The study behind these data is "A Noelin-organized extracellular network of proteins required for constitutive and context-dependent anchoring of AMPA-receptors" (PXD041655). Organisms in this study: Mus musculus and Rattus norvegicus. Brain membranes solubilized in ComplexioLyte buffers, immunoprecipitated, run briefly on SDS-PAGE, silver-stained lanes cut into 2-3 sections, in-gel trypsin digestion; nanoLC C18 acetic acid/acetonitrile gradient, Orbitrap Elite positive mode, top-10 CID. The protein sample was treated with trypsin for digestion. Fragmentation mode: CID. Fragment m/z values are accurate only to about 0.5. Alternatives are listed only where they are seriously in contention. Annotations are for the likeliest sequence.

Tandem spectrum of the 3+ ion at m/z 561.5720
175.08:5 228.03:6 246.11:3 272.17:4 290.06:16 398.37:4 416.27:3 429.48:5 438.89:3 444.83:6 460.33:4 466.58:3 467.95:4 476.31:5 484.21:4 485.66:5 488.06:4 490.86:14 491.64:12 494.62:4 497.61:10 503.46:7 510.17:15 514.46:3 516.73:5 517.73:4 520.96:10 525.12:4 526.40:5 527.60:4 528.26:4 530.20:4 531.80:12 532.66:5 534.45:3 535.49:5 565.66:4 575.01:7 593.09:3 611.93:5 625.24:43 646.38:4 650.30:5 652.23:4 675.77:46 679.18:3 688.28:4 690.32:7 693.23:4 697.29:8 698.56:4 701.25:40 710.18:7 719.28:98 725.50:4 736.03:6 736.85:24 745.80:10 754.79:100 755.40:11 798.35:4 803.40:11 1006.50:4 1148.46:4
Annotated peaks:
y2: 290.06
y4: 476.31
y8(2+): 510.17
y9: 1148.46
y10(2+): 625.24
y11(2+): 675.77
y12(2+): 719.28
y14(2+): 798.35
b3: 246.11
b13(2+): 697.29
y13-18(3+): 497.61
b3-18: 228.03
b14-18(2+) or y13-18(2+): 745.80
y13(2+) or b14(2+): 754.79
Top hit: SSASTTEFHC(cam)VADDR
Chance of being right: 0.99
Modified residues: carbamidomethylation on C10 | Calculated monoisotopic mass: 1681.7002 Da | Mass error: -3.6 ppm | Cleavages seen: 8 of 14 | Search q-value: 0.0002 | Source protein: Adenomatous polyposis coli protein (Apc, Q61315) | Measured neutral mass: 1681.694 Da | Stretches of unproven order: S2-A3, F8-V11, A12-D13, D14-R15